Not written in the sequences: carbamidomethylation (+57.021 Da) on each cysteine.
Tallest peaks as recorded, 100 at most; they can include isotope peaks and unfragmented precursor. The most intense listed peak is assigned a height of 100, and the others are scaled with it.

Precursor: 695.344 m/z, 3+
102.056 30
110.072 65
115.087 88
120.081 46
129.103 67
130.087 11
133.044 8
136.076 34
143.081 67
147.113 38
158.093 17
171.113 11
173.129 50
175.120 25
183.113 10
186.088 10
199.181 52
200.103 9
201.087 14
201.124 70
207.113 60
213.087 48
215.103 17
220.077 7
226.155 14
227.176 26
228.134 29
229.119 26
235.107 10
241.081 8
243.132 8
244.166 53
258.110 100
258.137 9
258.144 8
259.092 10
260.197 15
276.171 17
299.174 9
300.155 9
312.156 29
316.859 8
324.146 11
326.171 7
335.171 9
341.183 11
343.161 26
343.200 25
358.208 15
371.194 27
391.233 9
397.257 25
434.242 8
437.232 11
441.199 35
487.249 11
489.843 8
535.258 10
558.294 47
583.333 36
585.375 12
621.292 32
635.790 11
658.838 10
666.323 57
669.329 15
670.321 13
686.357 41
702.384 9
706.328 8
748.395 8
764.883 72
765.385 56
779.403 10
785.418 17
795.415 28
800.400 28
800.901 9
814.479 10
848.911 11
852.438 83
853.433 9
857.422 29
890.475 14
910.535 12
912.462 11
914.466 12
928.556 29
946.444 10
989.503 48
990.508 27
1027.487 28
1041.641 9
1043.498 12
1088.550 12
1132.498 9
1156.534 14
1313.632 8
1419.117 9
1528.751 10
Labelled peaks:
imm E 102.056
imm H 110.072
a1 115.087
y1-H2O 129.103
y1-NH3 130.087
b1 143.081
y1 147.113
b2 258.110
y2 260.197
internal INA 299.174
internal PDV 312.156
internal DIN 343.161
a3 343.200
b3 371.194
y3 397.257
internal WHL 437.232
internal PDVE 441.199
y4 583.333
y11(2+) 658.838
y13(2+) 764.883
y13(2+) M+1 765.385
y6 795.415
y14(2+) 800.400
y14(2+) M+1 800.901
y15-NH3(2+) 848.911
y7 852.438
y7 M+1 853.433
y15(2+) 857.422
y8 989.503
y8 M+1 990.508
y13 1528.751
Peptide: [Carbamyl]-VDINAPDVEVHGPDWHLK
Confidence: 0.90
Competing matches: n/a
Molecular formula: C93H138N26O29 | Share of listed intensity explained: 46% | Backbone bonds with an ion: 13 of 17 | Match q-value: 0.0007 | From protein: Neuroblast differentiation-associated protein AHNAK (AHNAK, Q09666) | Residues: 1492-1509 | Species: Homo sapiens | Observed mass: 2083.010 Da

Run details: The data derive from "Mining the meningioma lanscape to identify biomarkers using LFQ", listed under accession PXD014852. Source organism: Homo sapiens. Recorded for this sample: material: brain tumor tissue; clinical group: meningioma. Enzyme: trypsin. Spectra were acquired by HCD fragmentation; the instrument was Q Exactive.